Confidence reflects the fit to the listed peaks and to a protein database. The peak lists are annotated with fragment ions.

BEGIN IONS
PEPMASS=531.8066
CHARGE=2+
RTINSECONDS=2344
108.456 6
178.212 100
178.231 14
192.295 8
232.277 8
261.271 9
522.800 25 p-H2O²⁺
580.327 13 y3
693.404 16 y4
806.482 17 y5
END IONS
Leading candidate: QQLLYK[GG]R, 0.99
Intensity explained: 33% | Precursor neutral mass: 1061.599 Da | Residues whose order the peaks leave open: Y5-R7

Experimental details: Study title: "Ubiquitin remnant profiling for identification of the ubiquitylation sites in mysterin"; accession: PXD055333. The biological material was derived from Homo sapiens. The sample: strain: HEK293T; material: cells; extract: K-ε-GG ubiquitin remnant peptide enrichment. Peptides were generated by digestion with trypsin. Fragment spectra were generated by HCD and measured on Orbitrap Fusion Lumos.